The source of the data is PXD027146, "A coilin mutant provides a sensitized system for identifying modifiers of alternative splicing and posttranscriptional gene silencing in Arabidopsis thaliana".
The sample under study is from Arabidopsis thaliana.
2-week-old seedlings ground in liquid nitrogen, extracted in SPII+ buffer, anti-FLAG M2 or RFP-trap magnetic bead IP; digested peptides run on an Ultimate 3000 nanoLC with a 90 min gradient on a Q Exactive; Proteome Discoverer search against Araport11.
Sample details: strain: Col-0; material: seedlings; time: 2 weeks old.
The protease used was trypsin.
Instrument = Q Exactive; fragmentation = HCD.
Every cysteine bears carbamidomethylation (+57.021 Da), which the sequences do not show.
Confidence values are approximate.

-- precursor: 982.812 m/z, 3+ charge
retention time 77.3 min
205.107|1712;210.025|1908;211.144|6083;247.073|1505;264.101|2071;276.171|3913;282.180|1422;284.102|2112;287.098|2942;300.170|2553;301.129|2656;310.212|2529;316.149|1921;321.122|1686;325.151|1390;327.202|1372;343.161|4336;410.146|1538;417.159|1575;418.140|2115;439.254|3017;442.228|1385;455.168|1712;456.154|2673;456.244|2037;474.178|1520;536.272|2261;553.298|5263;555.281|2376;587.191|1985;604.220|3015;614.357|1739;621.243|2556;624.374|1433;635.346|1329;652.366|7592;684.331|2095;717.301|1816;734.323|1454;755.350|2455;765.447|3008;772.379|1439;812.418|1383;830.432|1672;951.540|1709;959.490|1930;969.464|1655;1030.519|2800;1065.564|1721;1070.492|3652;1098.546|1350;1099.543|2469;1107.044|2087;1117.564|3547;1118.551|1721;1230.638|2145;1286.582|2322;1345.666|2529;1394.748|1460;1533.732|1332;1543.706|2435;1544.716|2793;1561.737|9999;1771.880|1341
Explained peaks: y2 at 264.101 | y3 at 321.122 | y5 at 621.243 | y6 at 734.323 | b2 at 276.171 | b6 at 614.357 | b8 at 830.432 | b9 at 959.490 | b10 at 1030.519 | b11 at 1117.564 | b12 at 1230.638 | b13 at 1345.666 | b15 at 1561.737 | b17 at 1771.880 | b21^2 at 1107.044 | y2-NH3 at 247.073 | y4-NH3 at 418.140 | y5-NH3 at 604.220 | y6-NH3 at 717.301 | b8-H2O at 812.418 | b11-H2O at 1099.543 | b15-H2O at 1543.706 | b15-NH3 at 1544.716 | b15-H2O^2 at 772.379 | b21-NH3^2 at 1098.546 | a15 at 1533.732 | int. PLA at 282.180 | int. PLV at 310.212 | int. SLD at 316.149 | int. VEN-H2O at 325.151 | int. NVL at 327.202 | int. VEN at 343.161 | int. TDEA at 417.159 | int. EPLV at 439.254 | int. VENV at 442.228 | int. LVEN at 456.244 | int. PLVEN at 553.298 | int. PLVENV at 652.366
Rank 1: FKPLAGTDEASLDSEPLVENVLWNGNM (confident, 99%)
Calculated monoisotopic mass: 2945.4117 Da
Share of listed intensity explained: 62%
Bond coverage: 14 of 26
Precursor neutral mass: 2945.414 Da
Residues whose order the peaks leave open: F1-K2, P3-G6, T7-D8, S14-E15, P16-L17, V18-V21, W23-N24, N26-M27